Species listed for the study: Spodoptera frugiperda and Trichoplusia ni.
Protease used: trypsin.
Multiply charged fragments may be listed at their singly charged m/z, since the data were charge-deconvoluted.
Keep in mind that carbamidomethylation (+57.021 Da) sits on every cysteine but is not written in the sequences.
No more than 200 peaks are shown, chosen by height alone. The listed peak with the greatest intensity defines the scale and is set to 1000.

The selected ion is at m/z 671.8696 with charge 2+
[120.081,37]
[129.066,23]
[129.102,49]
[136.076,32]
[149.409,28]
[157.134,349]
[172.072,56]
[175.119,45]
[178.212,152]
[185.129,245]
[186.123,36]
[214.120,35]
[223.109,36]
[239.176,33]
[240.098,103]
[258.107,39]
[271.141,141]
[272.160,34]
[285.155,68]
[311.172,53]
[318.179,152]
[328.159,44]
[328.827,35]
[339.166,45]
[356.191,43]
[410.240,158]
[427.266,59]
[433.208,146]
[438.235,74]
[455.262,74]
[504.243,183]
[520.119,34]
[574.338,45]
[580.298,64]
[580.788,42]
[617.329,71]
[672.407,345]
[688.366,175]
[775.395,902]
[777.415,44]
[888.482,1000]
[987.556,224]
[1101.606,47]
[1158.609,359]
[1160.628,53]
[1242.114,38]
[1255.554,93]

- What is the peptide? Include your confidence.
  ALGNVISALADGNK
Probability correct: 99%
Not ruled out: none found

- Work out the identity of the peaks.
  888.482 y(9), 775.395 y(8), 1158.609 y(12), 157.134 a(2), 185.129 b(2), 987.556 y(10), 504.243 y(5), 688.366 y(7), 318.179 y(3), 433.208 y(4), 271.141 internal GNV, 438.235 b(5)-NH3, 455.262 b(5), 617.329 y(6), 285.155 internal LGN, 427.266 a(5), 172.072 internal GN, 129.102 y(1)-H2O, 1101.606 y(11), 339.166 b(4)-NH3, 356.191 b(4), 186.123 internal NV-CO, 214.120 internal NV, 272.160 internal ISA